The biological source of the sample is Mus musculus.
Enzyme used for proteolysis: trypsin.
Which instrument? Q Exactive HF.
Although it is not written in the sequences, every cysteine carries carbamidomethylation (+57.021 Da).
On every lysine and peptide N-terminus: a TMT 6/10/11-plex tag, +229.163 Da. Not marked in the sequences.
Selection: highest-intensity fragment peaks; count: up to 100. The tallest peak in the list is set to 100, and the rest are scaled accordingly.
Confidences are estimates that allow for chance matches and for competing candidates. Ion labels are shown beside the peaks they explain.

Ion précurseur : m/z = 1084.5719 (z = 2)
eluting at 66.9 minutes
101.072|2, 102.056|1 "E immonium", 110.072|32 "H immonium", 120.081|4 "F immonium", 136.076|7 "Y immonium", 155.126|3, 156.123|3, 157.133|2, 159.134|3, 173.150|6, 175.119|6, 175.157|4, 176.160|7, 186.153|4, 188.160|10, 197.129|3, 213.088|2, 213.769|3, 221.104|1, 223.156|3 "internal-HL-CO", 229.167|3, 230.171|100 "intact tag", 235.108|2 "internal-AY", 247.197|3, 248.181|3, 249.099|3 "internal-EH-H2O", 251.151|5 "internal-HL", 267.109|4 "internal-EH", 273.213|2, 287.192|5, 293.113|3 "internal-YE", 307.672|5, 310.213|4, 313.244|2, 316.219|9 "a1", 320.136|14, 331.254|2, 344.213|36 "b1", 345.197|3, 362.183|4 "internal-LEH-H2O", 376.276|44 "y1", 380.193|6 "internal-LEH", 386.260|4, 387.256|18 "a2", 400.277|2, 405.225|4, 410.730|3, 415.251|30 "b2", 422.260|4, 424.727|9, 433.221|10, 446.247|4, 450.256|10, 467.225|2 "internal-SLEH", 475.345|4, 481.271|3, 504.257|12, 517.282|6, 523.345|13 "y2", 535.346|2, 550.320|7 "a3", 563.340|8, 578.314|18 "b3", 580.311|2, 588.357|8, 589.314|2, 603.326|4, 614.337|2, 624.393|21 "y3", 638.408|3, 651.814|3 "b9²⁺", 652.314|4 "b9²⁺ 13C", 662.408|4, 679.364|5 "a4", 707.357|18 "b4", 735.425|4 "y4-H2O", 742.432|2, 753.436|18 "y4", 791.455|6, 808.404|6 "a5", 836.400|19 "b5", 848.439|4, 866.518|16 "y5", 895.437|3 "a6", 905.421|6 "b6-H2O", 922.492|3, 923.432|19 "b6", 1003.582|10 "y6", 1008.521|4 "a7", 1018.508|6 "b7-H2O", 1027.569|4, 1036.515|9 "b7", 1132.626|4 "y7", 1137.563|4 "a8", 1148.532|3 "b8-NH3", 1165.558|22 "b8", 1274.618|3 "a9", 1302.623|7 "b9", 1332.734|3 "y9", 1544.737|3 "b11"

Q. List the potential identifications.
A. NAYEESLEHLETFK
Confidence: 0.99

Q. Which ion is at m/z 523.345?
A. m/z 523.345 represents y2, namely the last 2 residues (FK), charge 1+.